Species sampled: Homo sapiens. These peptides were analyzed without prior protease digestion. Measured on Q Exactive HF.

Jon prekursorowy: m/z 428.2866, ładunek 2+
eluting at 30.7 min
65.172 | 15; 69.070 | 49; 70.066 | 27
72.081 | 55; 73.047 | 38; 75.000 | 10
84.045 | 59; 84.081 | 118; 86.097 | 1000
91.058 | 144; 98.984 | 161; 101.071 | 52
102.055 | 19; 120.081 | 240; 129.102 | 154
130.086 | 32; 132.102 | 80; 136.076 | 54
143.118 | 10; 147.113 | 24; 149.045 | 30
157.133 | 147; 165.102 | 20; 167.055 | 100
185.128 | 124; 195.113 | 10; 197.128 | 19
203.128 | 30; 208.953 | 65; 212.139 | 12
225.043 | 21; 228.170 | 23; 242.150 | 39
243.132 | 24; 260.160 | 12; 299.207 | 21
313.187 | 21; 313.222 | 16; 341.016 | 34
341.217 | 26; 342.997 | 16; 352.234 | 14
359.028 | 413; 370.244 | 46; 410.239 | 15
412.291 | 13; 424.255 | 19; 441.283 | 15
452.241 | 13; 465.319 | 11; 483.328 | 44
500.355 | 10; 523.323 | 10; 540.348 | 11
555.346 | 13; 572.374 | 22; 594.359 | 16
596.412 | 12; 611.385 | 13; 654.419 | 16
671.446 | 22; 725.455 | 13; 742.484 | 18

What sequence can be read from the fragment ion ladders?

Precursor m/z = 428.2866, charge = 2+, neutral mass = 854.559 Da.

y series, C-terminal end first, starting from the mass of water plus a proton (19.018):
y1 132.102: +113.084 = L/I
y2 260.160: +128.058 = Q
y 572.374: +312.214 = a mass that would fit R + R
y 671.446: +99.072 = V
y 742.484: +71.038 = A
Beyond the last y ion, up to the whole peptide (MH+): 113.08 = L/I

Stepping through the b ions from the N-terminus, beginning from a proton (1.007):
b2 185.128: +184.121 = a gap, perhaps A + L/I
b4 412.291: +227.163 = a gap, perhaps K + V
b5 483.328: +71.037 = A
b6 596.412: +113.084 = L/I
Whole peptide (MH+, less water) minus the last b ion: 241.14 = a gap, perhaps L/I + Q

Across the two ladders, b 412.291 to the complement of y 572.374: 128.09 = K

Record: peptide IAVKALQI, matched; mass 854.559 Da, calculated. These steps cannot tell L from I.

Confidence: secure
Fragment assignments:
132.102: y1
260.160: y2
572.374: y5
671.446: y6
742.484: y7
185.128: b2
412.291: b4
483.328: b5
596.412: b6
242.150: y2-H2O
243.132: y2-NH3
555.346: y5-NH3
654.419: y6-NH3
725.455: y7-NH3
465.319: b5-H2O
157.133: a2
228.170: internal VK
299.207: internal AVK
313.187: internal ALQ
313.222: internal KAL
370.244: internal AVKA
441.283: internal KALQ
72.081: imm(V)
84.045: imm(Q-NH3)
84.081: imm(K-NH3)
86.097: imm(L/I)
101.071: imm(Q)